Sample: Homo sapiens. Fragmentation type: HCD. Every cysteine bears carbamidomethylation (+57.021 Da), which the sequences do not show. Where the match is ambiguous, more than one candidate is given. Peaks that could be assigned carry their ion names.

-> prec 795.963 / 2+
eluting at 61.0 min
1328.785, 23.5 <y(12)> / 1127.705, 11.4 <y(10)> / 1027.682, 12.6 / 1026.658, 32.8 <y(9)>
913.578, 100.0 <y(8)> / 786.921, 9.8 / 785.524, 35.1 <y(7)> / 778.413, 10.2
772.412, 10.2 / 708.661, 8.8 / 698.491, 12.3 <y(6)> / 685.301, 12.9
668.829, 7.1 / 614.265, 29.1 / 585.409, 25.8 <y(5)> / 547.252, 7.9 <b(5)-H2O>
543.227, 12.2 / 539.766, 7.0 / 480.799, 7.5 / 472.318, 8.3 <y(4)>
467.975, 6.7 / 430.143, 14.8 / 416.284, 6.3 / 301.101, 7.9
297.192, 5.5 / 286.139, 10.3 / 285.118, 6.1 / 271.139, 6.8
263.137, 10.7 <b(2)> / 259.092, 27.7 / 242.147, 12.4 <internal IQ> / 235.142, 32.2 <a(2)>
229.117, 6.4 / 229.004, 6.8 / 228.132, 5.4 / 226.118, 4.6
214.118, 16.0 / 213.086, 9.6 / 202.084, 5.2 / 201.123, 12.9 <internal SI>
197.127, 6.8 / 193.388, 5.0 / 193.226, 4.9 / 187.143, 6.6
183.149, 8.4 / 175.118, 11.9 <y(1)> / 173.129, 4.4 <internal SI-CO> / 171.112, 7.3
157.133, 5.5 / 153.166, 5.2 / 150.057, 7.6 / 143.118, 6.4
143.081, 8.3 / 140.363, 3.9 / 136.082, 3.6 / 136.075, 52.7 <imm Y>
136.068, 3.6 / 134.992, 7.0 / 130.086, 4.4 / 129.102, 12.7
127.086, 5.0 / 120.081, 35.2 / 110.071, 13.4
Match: VYSNTIQSIIAIIR
Confidence: firm
Formula: C72H123N19O21
Monoisotopic mass: 1589.9141 Da
Bond coverage: 9 of 13